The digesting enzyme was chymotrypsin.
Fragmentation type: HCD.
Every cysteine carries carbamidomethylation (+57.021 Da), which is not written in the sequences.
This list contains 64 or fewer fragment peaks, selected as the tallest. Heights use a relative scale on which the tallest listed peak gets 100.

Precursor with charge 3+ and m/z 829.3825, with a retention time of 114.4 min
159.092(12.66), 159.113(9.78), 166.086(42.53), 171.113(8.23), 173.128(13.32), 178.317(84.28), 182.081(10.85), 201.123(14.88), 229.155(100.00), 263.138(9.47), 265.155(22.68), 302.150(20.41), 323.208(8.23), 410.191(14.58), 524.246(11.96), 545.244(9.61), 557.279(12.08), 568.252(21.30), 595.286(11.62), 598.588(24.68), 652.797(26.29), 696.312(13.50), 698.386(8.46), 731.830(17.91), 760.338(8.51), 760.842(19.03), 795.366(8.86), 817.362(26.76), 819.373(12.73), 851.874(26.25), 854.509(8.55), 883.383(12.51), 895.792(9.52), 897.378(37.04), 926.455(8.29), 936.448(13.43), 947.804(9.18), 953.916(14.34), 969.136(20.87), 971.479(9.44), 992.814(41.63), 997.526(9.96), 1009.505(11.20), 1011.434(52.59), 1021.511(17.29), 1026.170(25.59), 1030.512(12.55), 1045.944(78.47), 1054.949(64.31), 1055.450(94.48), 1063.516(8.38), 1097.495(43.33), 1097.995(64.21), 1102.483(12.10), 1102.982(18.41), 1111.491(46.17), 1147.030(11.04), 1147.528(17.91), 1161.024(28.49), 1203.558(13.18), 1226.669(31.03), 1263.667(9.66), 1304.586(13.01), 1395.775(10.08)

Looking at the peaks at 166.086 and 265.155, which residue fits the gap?
Peak-to-peak difference 99.069; matches valine (V), residue mass 99.068.

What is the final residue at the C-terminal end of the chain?
Residue: phenylalanine (F).

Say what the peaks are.
166.086 (y1), 265.155 (y2), 557.279 (b4), 819.373 (b6), 410.191 (b6++), 524.246 (b8++), 595.286 (b10++), 1304.586 (b11), 652.797 (b11++), 696.312 (b12++), 731.830 (b13++), 760.338 (b14++), 817.362 (b15++), 897.378 (b16++), 953.916 (b17++), 1011.434 (b18++), 1054.949 (b19++), 1111.491 (b20++), 1161.024 (b21++), 1045.944 (b19-H2O++), 1102.483 (b20-H2O++), 1102.982 (b20-NH3++), 1055.450 (b19++ 13C)

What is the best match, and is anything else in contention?
RREDFDVEAADSAGNCLDSLVF
Confidence in the match: 0.99

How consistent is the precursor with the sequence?
Since the calculated m/z is 829.3799, the error works out to +3.1 ppm.

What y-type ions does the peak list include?
y1 and y2.

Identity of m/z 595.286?
The peak at m/z 595.286 is the ion b10++, which here means the first 10 residues (RREDFDVEAA), charge 2+.